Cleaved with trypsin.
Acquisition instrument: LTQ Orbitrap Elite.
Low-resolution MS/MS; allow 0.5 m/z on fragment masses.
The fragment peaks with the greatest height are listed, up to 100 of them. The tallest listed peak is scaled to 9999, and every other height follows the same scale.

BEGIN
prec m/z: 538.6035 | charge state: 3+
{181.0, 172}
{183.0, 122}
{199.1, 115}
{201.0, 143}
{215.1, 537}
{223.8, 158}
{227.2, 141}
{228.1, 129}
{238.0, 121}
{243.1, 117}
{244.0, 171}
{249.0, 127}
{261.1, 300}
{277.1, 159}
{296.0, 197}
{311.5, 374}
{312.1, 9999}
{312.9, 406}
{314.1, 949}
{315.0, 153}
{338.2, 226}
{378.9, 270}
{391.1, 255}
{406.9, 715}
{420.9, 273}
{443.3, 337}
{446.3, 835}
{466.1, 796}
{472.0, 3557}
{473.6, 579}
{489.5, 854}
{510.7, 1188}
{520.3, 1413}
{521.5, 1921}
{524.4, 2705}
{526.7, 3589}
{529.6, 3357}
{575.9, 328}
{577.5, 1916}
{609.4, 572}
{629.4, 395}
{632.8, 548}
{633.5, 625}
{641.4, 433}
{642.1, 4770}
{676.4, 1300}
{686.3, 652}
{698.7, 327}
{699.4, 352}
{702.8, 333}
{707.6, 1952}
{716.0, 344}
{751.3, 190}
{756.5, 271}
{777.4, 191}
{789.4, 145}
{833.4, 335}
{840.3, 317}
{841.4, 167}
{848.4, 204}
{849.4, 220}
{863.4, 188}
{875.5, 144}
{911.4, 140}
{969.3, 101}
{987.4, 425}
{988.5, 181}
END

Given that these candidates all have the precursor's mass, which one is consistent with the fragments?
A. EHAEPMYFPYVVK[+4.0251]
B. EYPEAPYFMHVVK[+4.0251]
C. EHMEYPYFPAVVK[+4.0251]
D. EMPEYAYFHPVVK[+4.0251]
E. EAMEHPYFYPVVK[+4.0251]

E: EAMEHPYFYPVVK[+4.0251]. Matched b and y ion counts: 5 for A, 2 for B, 1 for C, 4 for D and 10 for E.

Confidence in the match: very high, 99%
Labelled peaks: 642.1 -> y(10)(2+); 472.0 -> y(11)(3+); 707.6 -> y(11)(2+); 577.5 -> y(9)(2+); 314.1 -> b(3)-H2O; 446.3 -> y(4); 609.4 -> y(5); 987.4 -> b(8)-H2O; 443.3 -> b(4)-H2O; 840.3 -> b(7)-H2O; 756.5 -> y(6); 378.9 -> y(6)(2+); 988.5 -> b(8)-H2O M+1; 841.4 -> b(7)-H2O M+1